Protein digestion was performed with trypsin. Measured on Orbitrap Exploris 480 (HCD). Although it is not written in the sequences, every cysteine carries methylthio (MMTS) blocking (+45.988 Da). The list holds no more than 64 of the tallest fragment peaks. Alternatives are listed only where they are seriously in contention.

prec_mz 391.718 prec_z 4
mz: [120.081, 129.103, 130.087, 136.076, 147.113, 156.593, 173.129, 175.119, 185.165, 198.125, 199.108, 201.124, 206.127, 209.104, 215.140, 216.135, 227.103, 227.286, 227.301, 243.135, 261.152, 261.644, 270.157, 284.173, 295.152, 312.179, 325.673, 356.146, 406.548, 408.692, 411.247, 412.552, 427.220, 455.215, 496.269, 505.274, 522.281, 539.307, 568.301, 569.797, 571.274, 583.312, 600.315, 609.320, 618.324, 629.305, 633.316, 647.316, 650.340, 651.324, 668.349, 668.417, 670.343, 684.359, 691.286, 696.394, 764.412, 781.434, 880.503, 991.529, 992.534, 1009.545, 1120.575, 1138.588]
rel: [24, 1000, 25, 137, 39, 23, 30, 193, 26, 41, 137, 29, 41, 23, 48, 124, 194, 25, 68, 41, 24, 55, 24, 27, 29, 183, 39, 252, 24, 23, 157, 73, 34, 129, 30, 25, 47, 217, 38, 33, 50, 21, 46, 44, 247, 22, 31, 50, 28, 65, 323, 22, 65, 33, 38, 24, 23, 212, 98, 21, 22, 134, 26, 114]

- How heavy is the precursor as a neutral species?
  The m/z less the proton mass (1.00728), all multiplied by 4, is 1562.843 Da.

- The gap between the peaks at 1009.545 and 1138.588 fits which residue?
  The separation is 129.043, consistent with glutamate (E) at residue mass 129.043.

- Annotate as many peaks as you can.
  175.119 → y1
312.179 → y2
156.593 → y2++
411.247 → y3
206.127 → y3++
539.307 → y4
270.157 → y4++
668.349 → y5
781.434 → y6
261.152 → y6+++
880.503 → y7
1009.545 → y8
505.274 → y8++
1138.588 → y9
569.797 → y9++
618.324 → y10++
412.552 → y10+++
201.124 → b2
684.359 → b6
295.152 → y2-NH3
522.281 → y4-NH3
261.644 → y4-NH3++
650.340 → y5-H2O
651.324 → y5-NH3
325.673 → y5-H2O++
764.412 → y6-NH3
991.529 → y8-H2O
496.269 → y8-H2O++
1120.575 → y9-H2O
609.320 → y10-H2O++
568.301 → b10-H2O++
173.129 → a2
198.125 → SK-H2O internal
199.108 → PE-CO internal
215.140 → LE-CO internal
216.135 → SK internal
227.103 → PE internal
243.135 → LE internal
356.146 → PEE internal
455.215 → PEEV internal
992.534 → y8-H2O isotope

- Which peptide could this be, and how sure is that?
  #1 LSKPEEVLEQVHR - firm, 99%